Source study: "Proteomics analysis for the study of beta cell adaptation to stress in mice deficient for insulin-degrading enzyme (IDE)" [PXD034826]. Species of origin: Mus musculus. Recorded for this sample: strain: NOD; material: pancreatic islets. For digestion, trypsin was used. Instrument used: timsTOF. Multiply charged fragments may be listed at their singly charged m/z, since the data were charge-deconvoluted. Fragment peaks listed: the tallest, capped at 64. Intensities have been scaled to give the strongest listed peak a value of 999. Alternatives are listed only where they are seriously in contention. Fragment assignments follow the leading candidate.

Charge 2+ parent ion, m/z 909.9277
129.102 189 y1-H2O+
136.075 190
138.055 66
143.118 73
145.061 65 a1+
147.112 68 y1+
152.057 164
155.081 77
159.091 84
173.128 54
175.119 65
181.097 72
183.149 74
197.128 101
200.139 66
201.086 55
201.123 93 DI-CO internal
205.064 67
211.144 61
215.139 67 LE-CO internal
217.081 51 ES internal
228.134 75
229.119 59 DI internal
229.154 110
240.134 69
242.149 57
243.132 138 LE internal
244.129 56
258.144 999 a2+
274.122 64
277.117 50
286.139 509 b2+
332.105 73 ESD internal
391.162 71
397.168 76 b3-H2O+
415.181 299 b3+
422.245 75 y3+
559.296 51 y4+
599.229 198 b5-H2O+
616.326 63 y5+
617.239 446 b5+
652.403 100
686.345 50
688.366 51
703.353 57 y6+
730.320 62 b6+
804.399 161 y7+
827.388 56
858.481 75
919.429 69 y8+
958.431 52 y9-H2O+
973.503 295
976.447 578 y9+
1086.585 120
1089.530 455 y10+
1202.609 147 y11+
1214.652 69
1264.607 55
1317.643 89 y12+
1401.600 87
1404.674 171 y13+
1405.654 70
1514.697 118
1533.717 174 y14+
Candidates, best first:
  [Carbamidomethyl]-DLESDIIGDTSGHFQK (65%)
  D[Carbamidomethyl]LESDIIGDTSGHFQK (10%)
These differ only in where the modification sits.
Neutral mass: 1817.841 Da